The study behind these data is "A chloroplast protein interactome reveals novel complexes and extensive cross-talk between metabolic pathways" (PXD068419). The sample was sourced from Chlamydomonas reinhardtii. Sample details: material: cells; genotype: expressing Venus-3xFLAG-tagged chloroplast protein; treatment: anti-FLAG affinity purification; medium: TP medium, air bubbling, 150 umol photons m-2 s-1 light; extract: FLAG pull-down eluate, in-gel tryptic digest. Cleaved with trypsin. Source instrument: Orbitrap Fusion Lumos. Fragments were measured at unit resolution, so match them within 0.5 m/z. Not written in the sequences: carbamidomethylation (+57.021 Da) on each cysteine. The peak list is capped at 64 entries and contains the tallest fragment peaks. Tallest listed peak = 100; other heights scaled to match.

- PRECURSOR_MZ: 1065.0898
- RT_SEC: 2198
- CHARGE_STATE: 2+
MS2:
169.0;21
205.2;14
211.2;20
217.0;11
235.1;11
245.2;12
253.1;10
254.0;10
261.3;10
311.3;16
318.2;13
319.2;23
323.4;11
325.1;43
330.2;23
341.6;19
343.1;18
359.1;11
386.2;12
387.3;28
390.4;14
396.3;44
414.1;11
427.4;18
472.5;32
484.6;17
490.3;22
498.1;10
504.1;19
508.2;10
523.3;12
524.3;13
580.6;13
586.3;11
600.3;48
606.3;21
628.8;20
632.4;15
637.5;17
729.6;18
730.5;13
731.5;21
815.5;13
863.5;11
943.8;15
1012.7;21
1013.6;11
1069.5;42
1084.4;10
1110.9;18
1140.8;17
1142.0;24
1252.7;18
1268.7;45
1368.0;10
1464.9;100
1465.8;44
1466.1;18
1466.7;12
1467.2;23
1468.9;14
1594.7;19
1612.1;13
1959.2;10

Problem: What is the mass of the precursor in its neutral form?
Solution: 2128.165 Da. Working: subtract the proton mass 1.00728 from the m/z, then multiply by 2.

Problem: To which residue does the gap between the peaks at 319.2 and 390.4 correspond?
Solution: Difference 71.2, in line with alanine (A) (residue mass 71.0).

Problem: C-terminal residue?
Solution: Arginine, written R.

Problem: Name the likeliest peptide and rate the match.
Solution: GIFSLFPVQAQVLEPIASGR [99%]

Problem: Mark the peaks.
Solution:
ion	m/z
y3	319.2
y4	390.4
y6	600.3
y7	729.6
y10	1069.5
y11	1140.8
y12	1268.7
y13	1368.0
y14	1464.9
y15	1612.1
y18	1959.2
b3	318.2
b4-H2O	387.3
a5	490.3
a6	637.5
y14 isotope	1465.8

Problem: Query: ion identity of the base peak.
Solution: The ion observed at m/z 1464.9 is y14. It represents the last 14 residues (PVQAQVLEPIASGR), charge 1+.